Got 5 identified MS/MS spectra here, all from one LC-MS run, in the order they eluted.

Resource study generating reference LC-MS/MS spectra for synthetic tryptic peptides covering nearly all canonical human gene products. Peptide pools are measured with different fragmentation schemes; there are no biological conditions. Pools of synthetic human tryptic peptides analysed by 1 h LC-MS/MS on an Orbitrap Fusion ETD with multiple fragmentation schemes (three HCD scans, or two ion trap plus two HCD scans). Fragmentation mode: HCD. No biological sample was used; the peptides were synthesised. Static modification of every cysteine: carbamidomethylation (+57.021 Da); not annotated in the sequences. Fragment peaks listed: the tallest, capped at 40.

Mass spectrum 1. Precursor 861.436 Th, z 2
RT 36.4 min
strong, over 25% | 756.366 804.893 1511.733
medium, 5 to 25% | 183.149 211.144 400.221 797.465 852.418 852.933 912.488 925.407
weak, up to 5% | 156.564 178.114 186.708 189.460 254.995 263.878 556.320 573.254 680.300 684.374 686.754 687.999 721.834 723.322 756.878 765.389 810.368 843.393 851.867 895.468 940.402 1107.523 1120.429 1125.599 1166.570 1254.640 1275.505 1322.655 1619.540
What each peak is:
- y4, 400.221
- y5, 556.320
- y6, 684.374
- y7, 797.465
- y8, 912.488
- y10, 1125.599
- y11, 1254.640
- y13, 1511.733
- y13(2+), 756.366
- y14(2+), 804.893
- b2, 211.144
- b8, 925.407
- b11, 1322.655
- y8-NH3, 895.468
- a2, 183.149
ID: LPPCENVDLQRPNGL, confident
Formula: C73H120N22O24S | Bonds covered: 9 of 14

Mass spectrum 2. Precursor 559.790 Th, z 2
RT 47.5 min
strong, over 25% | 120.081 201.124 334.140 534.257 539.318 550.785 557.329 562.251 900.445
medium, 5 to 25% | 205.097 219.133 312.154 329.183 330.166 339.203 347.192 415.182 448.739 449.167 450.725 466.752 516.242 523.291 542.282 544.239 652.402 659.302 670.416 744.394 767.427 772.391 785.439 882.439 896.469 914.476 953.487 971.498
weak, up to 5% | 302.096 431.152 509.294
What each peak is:
- y2, 219.133
- y3, 347.192
- y5, 557.329
- y6, 670.416
- y7, 785.439
- y8, 914.476
- y9, 971.498
- b2, 205.097
- b3, 334.140
- b4, 449.167
- b5, 562.251
- b6, 659.302
- b7, 772.391
- b8, 900.445
- y2-H2O, 201.124
- y3-H2O, 329.183
- y3-NH3, 330.166
- y5-H2O, 539.318
- y6-H2O, 652.402
- y7-H2O, 767.427
- y8-H2O, 896.469
- y9-H2O, 953.487
- b4-H2O, 431.152
- b5-H2O, 544.239
- b8-H2O, 882.439
- a5, 534.257
- a7, 744.394
- p-H2O(2+), 550.785
- int. GED, 302.096
- int. PIQ, 339.203
- int. GEDL, 415.182
- immonium F, 120.081
ID: FGEDLPIQLS, confident
Formula: C51H79N11O17 | Bonds covered: 8 of 9

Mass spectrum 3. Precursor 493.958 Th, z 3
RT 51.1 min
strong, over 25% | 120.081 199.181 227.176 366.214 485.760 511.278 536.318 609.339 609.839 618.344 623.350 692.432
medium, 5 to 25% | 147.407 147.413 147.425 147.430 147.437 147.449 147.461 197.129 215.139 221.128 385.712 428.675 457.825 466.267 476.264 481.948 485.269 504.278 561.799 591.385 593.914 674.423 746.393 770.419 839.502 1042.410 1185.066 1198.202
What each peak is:
- y3, 366.214
- y5, 536.318
- y6, 623.350
- y7, 770.419
- y7(2+), 385.712
- b2, 227.176
- y10-H2O(2+), 511.278
- y11-H2O(2+), 561.799
- y12-H2O(2+), 618.344
- b6-H2O, 591.385
- b7-H2O, 692.432
- b8-H2O, 839.502
- a2, 199.181
- int. LT-H2O, 197.129
- int. LT, 215.139
- immonium F, 120.081
ID: LILTPATFSGLPHL, fairly confident
Formula: C71H114N16O18 | Bonds covered: 5 of 13

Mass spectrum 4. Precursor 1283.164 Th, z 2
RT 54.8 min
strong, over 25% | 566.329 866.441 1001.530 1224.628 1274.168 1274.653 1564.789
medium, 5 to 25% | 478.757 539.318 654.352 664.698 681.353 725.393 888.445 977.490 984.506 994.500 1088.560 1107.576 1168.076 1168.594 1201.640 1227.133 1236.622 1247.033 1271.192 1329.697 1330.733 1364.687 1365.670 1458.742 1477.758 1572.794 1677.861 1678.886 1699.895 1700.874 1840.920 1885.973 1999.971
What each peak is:
- y5, 566.329
- y6, 681.353
- y8, 866.441
- y9, 994.500
- y10, 1107.576
- y11, 1236.622
- y12, 1364.687
- y13, 1477.758
- y14, 1564.789
- y15, 1677.861
- y16, 1840.920
- b5, 539.318
- b6, 654.352
- b7, 725.393
- b8, 888.445
- b9, 1001.530
- b10, 1088.560
- b11, 1201.640
- b12, 1329.697
- b13, 1458.742
- b15, 1699.895
- b18, 1999.971
- b21(2+), 1168.076
- b22(2+), 1224.628
- b9-NH3, 984.506
- p-H2O(2+), 1274.168
- p-NH3(2+), 1274.653
ID: LPLNTDAYLSLQELQGQDPTHLV, confident
Formula: C114H181N29O38 | Bonds covered: 15 of 22

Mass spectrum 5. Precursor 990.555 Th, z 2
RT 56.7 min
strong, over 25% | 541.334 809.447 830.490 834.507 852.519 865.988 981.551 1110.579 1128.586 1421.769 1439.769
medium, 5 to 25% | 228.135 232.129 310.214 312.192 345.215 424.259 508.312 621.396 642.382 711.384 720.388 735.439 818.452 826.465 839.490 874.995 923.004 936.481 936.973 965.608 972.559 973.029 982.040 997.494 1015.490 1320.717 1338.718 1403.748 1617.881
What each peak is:
- y2, 232.129
- y3, 345.215
- y5, 541.334
- y6, 642.382
- y8, 852.519
- y9, 965.608
- b11, 1128.586
- b13, 1338.718
- b14, 1439.769
- y8-H2O, 834.507
- b10-H2O, 997.494
- b11-H2O, 1110.579
- b13-H2O, 1320.717
- b14-H2O, 1421.769
- b16-H2O, 1617.881
- p-H2O(2+), 981.551
- p-NH3(2+), 982.040
- int. IN, 228.135
- int. PVI, 310.214
- int. PLT, 312.192
- int. PLTPV, 508.312
- int. PLTPVI, 621.396
ID: SSQPLTSNSLLPLTPVINV, fairly confident
Formula: C88H150N22O29 | Bonds covered: 6 of 18